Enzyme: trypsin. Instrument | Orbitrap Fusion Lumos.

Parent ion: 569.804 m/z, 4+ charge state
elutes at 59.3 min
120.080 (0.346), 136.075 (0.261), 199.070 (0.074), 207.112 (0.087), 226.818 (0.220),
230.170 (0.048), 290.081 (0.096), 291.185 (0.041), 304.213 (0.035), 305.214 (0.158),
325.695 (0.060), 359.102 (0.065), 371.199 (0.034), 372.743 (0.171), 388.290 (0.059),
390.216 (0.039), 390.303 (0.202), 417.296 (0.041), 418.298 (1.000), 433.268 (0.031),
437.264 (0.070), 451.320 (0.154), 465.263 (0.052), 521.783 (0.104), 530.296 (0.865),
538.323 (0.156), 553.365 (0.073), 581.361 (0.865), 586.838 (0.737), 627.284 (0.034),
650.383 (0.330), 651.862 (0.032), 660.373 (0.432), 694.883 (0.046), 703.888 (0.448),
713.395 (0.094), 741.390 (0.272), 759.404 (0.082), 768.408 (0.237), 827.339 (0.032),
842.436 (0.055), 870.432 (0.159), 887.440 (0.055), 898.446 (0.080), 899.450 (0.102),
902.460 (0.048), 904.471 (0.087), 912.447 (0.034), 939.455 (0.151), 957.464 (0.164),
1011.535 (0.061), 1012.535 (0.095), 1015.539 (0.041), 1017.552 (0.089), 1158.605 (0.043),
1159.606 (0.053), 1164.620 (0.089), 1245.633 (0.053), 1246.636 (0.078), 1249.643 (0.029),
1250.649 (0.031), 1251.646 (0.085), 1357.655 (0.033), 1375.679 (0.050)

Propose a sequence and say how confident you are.
[+304.2071]-IYC[+57.0215]ESFLGEEHRK[+304.2071]
P(correct): 0.99

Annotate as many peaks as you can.
418.298 [b1], 581.361 [b2], 530.296 [y6(2+)], 586.838 [y7(2+)], 703.888 [y9(2+)], 660.373 [y8(2+)], 120.080 [immonium F], 741.390 [b3], 136.075 [immonium Y], 768.408 [y10(2+)], 390.303 [a1], 372.743 [y3(2+)], 957.464 [b5], 870.432 [b4], 305.214 [cleaved tag], 451.320 [y1], 939.455 [b5-H2O], 521.783 [y6-NH3(2+)], 290.081 [internal C[+57.0215]E], 713.395 [a3], 759.404 [y10-H2O(2+)], 553.365 [a2], 437.264 [y4(2+)], 842.436 [a4], 694.883 [y9-H2O(2+)], 304.213 [y2(2+)], 651.862 [y8-NH3(2+)]